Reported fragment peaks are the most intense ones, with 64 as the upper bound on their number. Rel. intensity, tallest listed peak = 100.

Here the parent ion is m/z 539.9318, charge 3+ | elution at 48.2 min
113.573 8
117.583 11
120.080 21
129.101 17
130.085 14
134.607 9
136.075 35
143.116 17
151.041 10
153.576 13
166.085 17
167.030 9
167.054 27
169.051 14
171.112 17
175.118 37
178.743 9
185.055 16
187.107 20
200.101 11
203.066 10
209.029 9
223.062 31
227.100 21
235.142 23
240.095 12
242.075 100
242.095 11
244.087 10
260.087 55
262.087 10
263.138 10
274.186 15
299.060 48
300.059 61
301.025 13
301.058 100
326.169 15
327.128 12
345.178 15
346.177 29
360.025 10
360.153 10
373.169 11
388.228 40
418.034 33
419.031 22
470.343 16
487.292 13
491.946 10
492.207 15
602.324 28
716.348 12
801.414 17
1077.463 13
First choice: YVNDPEVAQDVAAAR (very strong, 99%)
Mods: none; Error: -3.6 ppm; Matched intensity: 19%; Protein match: DUF547 domain-containing protein (NITMOv2_1014, A0A0K2G905); Position in protein: 243-257; Protein's organism: Nitrospira moscoviensis; Observed mass: 1616.774 Da; Residues the ladder does not order: Y1-V2, N3-D4, P5-V7, A8-Q9
Fragment annotation:
136.08	imm. Y
175.12	y1
235.14	a2
263.14	b2
360.15	b3-NH3
388.23	y4
487.29	y5
492.21	b4
602.32	y6
801.41	y8

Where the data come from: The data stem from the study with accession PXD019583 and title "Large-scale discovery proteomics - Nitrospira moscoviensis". The sample was taken from Nitrospira moscoviensis. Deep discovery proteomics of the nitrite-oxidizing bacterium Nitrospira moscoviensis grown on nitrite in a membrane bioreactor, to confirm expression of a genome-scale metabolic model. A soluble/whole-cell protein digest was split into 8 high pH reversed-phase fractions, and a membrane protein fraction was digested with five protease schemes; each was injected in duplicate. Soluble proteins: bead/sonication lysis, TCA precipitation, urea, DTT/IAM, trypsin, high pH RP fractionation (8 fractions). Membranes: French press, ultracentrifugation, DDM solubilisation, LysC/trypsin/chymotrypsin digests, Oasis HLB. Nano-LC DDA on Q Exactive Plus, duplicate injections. Sample details: run type: fraction series; strain: M-1; genome: NZ_CP011801.1; material: cells; medium: NOB mineral salts medium with nitrite; setting: membrane bioreactor, steady state; extract: soluble protein fraction, high pH reversed-phase fractionated; fraction: high pH fraction 2. The peptides result from digestion with trypsin.